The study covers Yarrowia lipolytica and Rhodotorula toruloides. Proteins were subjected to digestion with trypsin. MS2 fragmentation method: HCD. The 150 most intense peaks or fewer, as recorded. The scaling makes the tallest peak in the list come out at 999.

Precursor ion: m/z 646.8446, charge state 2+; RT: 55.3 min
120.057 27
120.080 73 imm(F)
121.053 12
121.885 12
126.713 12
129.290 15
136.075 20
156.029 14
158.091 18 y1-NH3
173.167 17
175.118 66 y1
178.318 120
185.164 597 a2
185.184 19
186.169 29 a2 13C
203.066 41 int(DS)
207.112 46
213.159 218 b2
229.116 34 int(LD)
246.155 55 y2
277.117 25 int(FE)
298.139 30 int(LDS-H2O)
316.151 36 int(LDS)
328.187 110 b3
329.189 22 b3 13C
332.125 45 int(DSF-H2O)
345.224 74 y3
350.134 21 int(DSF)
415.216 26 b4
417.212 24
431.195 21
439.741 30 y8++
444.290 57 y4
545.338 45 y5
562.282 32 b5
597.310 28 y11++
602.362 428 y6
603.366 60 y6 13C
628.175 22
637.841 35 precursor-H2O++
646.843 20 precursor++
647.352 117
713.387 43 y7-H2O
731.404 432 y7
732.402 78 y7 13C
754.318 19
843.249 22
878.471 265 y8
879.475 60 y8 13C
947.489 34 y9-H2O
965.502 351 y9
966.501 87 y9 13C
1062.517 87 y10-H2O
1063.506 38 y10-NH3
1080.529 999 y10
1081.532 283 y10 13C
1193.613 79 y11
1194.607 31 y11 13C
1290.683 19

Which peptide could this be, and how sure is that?
VLDSFEGTVVAR
Chance of being right: 99%